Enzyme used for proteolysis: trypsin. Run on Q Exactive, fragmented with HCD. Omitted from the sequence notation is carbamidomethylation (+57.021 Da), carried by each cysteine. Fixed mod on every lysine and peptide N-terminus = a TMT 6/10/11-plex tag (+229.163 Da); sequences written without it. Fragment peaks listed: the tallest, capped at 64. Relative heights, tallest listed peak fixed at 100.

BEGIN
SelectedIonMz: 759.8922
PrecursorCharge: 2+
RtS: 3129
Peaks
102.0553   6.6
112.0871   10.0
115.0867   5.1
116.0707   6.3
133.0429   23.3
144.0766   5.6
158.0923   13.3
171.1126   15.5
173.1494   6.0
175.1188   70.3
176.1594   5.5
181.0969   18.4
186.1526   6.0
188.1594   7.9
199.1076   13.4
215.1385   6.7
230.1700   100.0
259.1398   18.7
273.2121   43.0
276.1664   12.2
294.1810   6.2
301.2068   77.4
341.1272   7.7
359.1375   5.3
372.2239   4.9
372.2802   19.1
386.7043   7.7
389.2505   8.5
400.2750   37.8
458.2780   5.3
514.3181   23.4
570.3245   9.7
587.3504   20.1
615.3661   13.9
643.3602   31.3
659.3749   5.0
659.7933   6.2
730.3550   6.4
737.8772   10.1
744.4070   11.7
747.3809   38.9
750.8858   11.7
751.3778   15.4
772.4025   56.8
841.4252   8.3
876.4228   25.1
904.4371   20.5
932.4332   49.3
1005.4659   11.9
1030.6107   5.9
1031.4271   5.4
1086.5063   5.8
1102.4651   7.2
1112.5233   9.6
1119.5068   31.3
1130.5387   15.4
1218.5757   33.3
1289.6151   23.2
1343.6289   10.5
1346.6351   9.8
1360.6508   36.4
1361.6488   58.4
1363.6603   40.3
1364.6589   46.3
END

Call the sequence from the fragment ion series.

Given a precursor m/z of 759.8922 and a charge of 2+, the neutral mass equals 1517.770 Da.

y series | from C-terminus | start H2O + H+ (19.018):
y1 175.1188: +156.1010 = R
y2 276.1664: +101.0476 = T
y3 389.2505: +113.0841 = L/I
y5 587.3504: +198.0999 = possibly P + T (order not shown)
y6 747.3809: +160.0305 = C(+57.02)
y7 876.4228: +129.0419 = E
y8 1005.4659: +129.0431 = E
y9 1119.5068: +114.0409 = N
y10 1218.5757: +99.0689 = V
Last y -> MH+ (whole peptide): 300.20 = A with the terminal +229.16

b ions in order from the N-terminus, measured from a proton (1.007):
b1 301.2068: +300.1995 = A with the terminal +229.16
b2 400.2750: +99.0682 = V
b3 514.3181: +114.0431 = N
b4 643.3602: +129.0421 = E
b5 772.4025: +129.0423 = E
b6 932.4332: +160.0307 = C(+57.02)
b8 1130.5387: +198.1055 = possibly P + T (order not shown)
Whole peptide (MH+, less water) minus the last b ion: 370.23 = a gap that this step does not resolve

These singly charged ions give only part of the sequence: AVNEEC[198.1055]LTR. Mass does not tell L from I, so L stands for either.

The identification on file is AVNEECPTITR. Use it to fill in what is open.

PT weighs 198.100, for the gap of 198.1055.
Its calculated mass is 1517.771 Da, and the precursor gives 1517.770.

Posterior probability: 99%
Annotation: imm(E) = 102.06, imm(R-NH3) = 112.09, imm(C(cam)) = 133.04, y1-NH3 = 158.09, int PT-CO = 171.11, y1 = 175.12, int PT-H2O = 181.10, int PT = 199.11, int TI = 215.14, tag ion = 230.17, y2-NH3 = 259.14, a1 = 273.21, y2 = 276.17, y5^2 = 294.18, b1 = 301.21, int CPT-H2O = 341.13, int CPT = 359.14, y3-NH3 = 372.22, a2 = 372.28, y3 = 389.25, b2 = 400.28, b3 = 514.32, y5-NH3 = 570.32, y5 = 587.35, a4 = 615.37, b4 = 643.36, y6-NH3 = 730.36, a5 = 744.41, y6 = 747.38, precursor-H2O^2 = 750.89, precursor-NH3^2 = 751.38, b5 = 772.40, y7 = 876.42, a6 = 904.44, b6 = 932.43, y8 = 1005.47, b8-H2O = 1112.52, y9 = 1119.51, b8 = 1130.54, y10 = 1218.58